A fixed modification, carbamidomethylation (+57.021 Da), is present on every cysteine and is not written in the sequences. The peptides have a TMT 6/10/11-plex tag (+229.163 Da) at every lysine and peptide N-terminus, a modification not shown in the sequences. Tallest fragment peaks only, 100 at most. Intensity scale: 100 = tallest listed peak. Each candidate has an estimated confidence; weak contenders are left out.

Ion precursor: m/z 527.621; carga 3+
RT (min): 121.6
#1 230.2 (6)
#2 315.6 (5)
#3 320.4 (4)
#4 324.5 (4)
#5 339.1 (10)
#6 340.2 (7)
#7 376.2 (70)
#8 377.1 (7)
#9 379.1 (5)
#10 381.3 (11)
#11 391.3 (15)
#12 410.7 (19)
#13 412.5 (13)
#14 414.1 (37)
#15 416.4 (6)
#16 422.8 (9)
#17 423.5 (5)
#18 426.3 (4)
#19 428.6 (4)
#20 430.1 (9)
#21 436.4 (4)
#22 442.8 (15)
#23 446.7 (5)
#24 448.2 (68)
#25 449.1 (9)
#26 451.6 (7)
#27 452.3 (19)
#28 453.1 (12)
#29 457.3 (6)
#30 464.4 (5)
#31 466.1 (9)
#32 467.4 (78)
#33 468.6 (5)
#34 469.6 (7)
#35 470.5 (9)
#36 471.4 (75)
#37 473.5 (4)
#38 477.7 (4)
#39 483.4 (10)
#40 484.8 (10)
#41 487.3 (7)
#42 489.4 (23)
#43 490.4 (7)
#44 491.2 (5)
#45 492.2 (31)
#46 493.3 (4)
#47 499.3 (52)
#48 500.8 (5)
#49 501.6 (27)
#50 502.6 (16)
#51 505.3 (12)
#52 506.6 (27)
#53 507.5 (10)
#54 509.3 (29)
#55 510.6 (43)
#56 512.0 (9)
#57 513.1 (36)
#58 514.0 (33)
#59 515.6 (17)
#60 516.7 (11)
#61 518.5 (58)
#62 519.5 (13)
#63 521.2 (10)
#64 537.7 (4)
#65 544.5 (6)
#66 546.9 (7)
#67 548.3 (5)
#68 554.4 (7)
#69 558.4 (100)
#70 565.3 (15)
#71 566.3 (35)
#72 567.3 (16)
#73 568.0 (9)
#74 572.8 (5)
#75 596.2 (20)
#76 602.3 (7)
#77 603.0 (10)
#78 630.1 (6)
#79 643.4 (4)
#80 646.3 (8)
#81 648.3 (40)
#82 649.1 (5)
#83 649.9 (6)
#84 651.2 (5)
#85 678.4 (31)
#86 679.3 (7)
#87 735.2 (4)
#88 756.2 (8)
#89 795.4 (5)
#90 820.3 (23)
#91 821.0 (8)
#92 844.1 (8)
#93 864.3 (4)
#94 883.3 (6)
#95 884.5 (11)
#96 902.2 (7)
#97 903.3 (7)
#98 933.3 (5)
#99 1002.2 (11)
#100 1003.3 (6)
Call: EFSNLISLGTDR (0.90)
Elemental formula: C66[13C]4H114N17[15N]O23
Theoretical neutral mass: 1579.8409 Da
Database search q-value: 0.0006
Species: Homo sapiens
Observed mass: 1579.841 Da
Order not shown by the fragments: E1-L5, D11-R12
Fragment ions: b8-H2O^2 at 558.4; b6^2 at 467.4; y4 at 448.2; b7^2 at 510.6; y6 at 648.3; b5 at 820.3; b9^2 at 596.2; a3 at 565.3; y3 at 391.3; y7^2 at 381.3; y4 13C at 449.1; y4-H2O at 430.1; b10^2 at 646.3

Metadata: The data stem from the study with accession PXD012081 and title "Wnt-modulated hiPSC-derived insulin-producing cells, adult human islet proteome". Organism(s): Homo sapiens. The study tests whether modulating Wnt signalling (WNT3A, WNT4, WNT5A, WNT5B, WNT5A plus WNT5B, or the tankyrase inhibitor G007-LK) helps hiPSC-derived stage 7 insulin-producing cells mature toward adult human islets. Cells from three hiPSC lines at stages S6, S7 day 7, S7 day 14 and Wnt-modulated S7 cells, together with pooled adult human islets, were compared by TMT 11-plex global proteomics. Each LC-MS run is one basic-pH fraction of a multiplexed pool, so each run holds all conditions. Sample details: run type: fraction series; material: hiPSC-derived pancreatic endocrine cells and adult pancreatic islets (mixed in TMT pool); extract: basic pH reversed-phase peptide fraction. Digestion of the proteins employed trypsin. The mass spectrometer used was Orbitrap Fusion, with CID as the fragmentation method. The fragment scans are low resolution (about ±0.5 m/z).